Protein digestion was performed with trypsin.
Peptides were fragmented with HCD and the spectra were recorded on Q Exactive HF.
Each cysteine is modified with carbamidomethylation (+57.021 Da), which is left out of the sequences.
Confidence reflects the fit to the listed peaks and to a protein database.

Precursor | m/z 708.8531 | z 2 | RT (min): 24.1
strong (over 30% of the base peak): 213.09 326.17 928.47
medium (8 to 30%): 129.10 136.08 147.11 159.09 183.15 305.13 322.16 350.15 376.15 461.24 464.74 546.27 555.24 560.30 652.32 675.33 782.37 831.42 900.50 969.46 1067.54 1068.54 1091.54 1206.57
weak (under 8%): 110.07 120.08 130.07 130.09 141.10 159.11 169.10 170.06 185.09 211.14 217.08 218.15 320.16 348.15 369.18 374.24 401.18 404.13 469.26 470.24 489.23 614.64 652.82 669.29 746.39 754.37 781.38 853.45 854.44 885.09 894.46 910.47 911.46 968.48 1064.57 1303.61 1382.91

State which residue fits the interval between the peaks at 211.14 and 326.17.
The separation is 115.03, consistent with aspartate (D) at residue mass 115.03.

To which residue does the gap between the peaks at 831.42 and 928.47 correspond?
Gap 97.05: proline (P), residue mass 97.05.

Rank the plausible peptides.
LPDYPGVDADNIK
Certainty: 99%

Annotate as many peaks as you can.
129.10: y1-H2O+, 130.09: y1-NH3+, 136.08: immonium Y, 147.11: y1+, 183.15: a2+, 185.09: int(PD-CO), 211.14: b2+, 213.09: int(PD), 326.17: b3+, 369.18: int(PGVD), 374.24: y3+, 376.15: int(PDY), 461.24: a4+, 464.74: y9++, 489.23: b4+, 546.27: y10++, 555.24: int(PGVDAD), 560.30: y5+, 675.33: y6+, 831.42: y8+, 928.47: y9+, 1091.54: y10+, 1206.57: y11+, 1303.61: y12+